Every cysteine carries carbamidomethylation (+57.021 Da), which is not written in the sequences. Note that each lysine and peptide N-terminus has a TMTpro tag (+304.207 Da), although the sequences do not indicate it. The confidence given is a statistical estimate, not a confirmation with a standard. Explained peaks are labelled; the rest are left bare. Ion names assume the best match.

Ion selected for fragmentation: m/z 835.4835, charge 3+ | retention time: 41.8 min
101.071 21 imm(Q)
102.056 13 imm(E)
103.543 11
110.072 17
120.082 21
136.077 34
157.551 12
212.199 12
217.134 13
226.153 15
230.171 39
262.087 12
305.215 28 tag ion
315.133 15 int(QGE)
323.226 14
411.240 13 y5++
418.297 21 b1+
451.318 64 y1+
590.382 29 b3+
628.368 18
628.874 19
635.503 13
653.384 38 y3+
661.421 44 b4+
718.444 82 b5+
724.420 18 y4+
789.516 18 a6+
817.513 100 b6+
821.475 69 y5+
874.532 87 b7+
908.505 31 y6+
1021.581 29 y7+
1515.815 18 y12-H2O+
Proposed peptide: LTAAGVGPVQGEVLSPASDK 99%
Theoretical neutral mass: 2503.4143 Da; Mass error: +5.7 ppm; Share of listed intensity explained: 75%; Cleavages seen: 12 of 19; Protein match: Erythrocyte membrane protein band 4.1 like 1 (Epb41l1, E9PV14); Position in protein: 699-718; Neutral mass: 2503.429 Da

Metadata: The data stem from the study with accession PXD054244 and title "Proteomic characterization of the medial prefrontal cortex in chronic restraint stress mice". The biological material was derived from Mus musculus. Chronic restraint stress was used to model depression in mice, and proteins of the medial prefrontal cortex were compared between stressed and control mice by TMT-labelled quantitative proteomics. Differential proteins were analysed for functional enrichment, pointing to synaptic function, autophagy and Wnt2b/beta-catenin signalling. Conditions of this sample: material: medial prefrontal cortex. The protein sample was treated with trypsin for digestion. The mass spectrometer was Orbitrap Fusion Lumos.